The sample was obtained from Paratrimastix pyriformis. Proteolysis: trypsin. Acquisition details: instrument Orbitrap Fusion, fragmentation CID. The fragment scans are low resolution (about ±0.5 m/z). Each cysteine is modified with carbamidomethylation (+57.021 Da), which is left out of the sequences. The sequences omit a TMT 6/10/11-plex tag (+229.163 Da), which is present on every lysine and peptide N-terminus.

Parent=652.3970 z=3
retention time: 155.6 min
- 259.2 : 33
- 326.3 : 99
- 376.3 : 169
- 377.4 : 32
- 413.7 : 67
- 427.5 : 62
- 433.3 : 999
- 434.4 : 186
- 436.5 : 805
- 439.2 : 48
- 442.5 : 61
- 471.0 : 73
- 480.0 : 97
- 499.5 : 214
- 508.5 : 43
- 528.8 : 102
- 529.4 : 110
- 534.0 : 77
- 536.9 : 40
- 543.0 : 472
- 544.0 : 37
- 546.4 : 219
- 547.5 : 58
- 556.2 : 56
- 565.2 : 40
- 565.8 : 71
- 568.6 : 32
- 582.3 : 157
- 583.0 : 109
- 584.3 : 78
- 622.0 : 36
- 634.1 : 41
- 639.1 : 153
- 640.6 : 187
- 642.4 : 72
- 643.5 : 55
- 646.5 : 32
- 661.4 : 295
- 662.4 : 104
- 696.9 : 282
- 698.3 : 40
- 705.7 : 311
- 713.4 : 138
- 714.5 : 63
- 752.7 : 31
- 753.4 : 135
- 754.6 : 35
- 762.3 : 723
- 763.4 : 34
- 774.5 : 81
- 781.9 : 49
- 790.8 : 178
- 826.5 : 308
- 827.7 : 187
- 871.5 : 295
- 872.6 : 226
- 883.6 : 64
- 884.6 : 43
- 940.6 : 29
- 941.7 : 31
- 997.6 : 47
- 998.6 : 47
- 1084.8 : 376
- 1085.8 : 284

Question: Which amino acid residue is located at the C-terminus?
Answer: Lysine (K)

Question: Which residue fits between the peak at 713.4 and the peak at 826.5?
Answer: The spacing comes out at 113.1. That corresponds to leucine or isoleucine (L/I), residue mass 113.1.

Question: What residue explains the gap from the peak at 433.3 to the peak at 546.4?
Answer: The interval measures 113.1 and matches leucine or isoleucine (L/I), residue mass 113.1.

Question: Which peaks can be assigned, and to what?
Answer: y_2 = 433.3, y_6^2 = 436.5, b_13^2 = 762.3, b_9^2 = 543.0, b_9 = 1084.8, b_12^2 = 705.7, b_5 = 826.5, y_4 = 661.4, y_6 = 871.5, b_9 iso1 = 1085.8, b_12-H2O^2 or b_12-NH3^2 = 696.9, y_3 = 546.4, b_8^2 or y_8-H2O^2 = 499.5, b_5 iso1 = 827.7, y_2 iso1 = 434.4, b_14^2 = 790.8, y_1 = 376.3, b_10-H2O^2 = 582.3, b_11-H2O^2 = 639.1, b_4 = 713.4, b_2 or y_3-NH3 = 529.4, y_4 iso1 = 662.4, y_7^2 = 480.0, y_5 = 774.5, b_3 = 642.4, b_6 = 883.6, b_4 iso1 = 714.5, y_3 iso1 = 547.5, y_8-NH3 = 998.6, b_8 = 997.6, y_8^2 = 508.5, b_6 iso1 = 884.6, y_9^2 = 536.9, y_11^2 = 622.0, y_1 iso1 = 377.4, b_7 = 940.6

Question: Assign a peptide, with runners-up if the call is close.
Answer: WILAIGGGSPIDLGK
Confidence in the match: 0.99

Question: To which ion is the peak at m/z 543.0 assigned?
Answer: m/z 543.0: b_9^2, the first 9 residues (WILAIGGGS), charge 2+.

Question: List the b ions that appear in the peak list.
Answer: b3, b4, b5, b6, b7, b8, b9, b12, b13 and b14.

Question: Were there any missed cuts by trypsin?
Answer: No.

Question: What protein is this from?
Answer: Long-chain primary alcohol dehydrogenase AdhA (PAPYR_3614, A0ABQ8UM26), residues 117 to 131.